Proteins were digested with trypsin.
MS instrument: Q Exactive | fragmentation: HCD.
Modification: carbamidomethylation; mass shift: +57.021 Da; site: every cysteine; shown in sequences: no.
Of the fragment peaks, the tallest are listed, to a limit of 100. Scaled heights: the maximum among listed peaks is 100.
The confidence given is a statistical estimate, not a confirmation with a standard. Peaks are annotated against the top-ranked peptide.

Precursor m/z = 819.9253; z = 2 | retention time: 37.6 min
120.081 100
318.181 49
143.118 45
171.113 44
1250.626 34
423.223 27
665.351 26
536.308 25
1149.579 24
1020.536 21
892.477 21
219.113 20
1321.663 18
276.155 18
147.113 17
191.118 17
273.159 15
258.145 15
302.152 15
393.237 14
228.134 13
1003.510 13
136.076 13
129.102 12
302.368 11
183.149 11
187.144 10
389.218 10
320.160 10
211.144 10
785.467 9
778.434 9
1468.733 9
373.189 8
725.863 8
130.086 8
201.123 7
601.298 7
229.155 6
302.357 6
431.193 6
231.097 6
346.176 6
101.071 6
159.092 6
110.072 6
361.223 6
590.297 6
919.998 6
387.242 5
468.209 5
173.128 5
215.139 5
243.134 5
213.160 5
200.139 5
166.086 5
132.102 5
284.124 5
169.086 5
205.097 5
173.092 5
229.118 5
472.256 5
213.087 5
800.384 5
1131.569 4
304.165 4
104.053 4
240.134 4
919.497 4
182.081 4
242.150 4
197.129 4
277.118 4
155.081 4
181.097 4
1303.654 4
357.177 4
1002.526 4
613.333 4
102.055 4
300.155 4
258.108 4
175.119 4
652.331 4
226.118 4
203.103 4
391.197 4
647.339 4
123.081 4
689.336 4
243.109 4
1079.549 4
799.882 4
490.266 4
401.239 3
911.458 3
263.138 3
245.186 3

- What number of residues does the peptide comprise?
  Length: 14 residues.

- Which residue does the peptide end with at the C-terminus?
  Residue: lysine (K).

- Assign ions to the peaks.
  147.113 -> y1 +K | 276.155 -> y2 +E | 423.223 -> y3 +F | 536.308 -> y4 +L | 665.351 -> y5 +E | 778.434 -> y6 +I | 892.477 -> y7 +N | 1020.536 -> y8 +Q | 1149.579 -> y9 +E | 1250.626 -> y10 +T | 1321.663 -> y11 +A | 1468.733 -> y12 +F | 171.113 -> b2 +AV | 318.181 -> b3 +F | 389.218 -> b4 +A | 490.266 -> b5 +T | 129.102 -> y1-H2O | 130.086 -> y1-NH3 | 258.145 -> y2-H2O | 647.339 -> y5-H2O | 1002.526 -> y8-H2O | 1003.510 -> y8-NH3 | 1131.569 -> y9-H2O | 1303.654 -> y11-H2O | 652.331 -> y11-H2O^2 | 725.863 -> y12-H2O^2 | 472.256 -> b5-H2O | 601.298 -> b6-H2O | 143.118 -> a2 | 361.223 -> a4 | 155.081 -> int AT-H2O | 173.092 -> int AT | 191.118 -> int FA-CO | 200.139 -> int NI-CO | 203.103 -> int TE-CO | 213.087 -> int TE-H2O | 215.139 -> int IE-CO | 219.113 -> int FA | 228.134 -> int NI | 231.097 -> int TE | 243.109 -> int QN | 243.134 -> int IE | 258.108 -> int EQ | 277.118 -> int FE | 302.152 -> int FAT-H2O | 320.160 -> int FAT | 357.177 -> int NIE | 101.071 -> Q immonium | 102.055 -> E immonium | 120.081 -> F immonium

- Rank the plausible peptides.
  * AVFATEQNIELFEK (99%)

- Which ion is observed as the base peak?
  m/z 120.081, ion F immonium, the immonium ion of phenylalanine.

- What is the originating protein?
  Large ribosomal subunit protein bL9 (rplI, Q5ZV51), residues 36 to 49.

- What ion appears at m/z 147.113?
  The annotation at m/z 147.113 is y1, which stands for the last residue (K), charge 1+.

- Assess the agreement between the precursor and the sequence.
  The calculated m/z comes out at 819.9223, for an error of +3.6 ppm.